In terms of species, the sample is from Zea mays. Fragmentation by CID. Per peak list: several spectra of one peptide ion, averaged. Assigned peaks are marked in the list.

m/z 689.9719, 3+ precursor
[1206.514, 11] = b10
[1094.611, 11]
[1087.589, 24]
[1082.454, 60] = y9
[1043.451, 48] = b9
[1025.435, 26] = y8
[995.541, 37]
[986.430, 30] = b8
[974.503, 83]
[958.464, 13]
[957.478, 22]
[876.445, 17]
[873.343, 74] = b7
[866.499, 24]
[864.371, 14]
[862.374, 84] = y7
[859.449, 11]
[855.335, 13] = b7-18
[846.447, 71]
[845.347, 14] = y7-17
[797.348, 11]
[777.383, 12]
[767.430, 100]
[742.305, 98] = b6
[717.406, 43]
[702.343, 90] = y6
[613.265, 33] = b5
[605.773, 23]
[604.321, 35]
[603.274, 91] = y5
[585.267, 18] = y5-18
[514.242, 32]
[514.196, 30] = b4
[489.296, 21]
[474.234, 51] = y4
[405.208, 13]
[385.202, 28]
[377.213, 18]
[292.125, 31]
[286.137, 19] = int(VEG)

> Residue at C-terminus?
R (arginine).

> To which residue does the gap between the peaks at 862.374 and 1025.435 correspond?
For a gap of 163.061, the match is tyrosine (Y), with residue mass 163.063.

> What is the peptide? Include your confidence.
- HDNFVEMLGYC[+57.0215]VEGNQR (99%)

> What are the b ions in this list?
b4, b5, b6, b7, b8, b9 and b10.

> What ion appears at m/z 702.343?
The signal at m/z 702.343 is annotated y6: the last 6 residues (VEGNQR), charge 1+.

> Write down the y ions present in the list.
y4, y5, y6, y7, y8 and y9.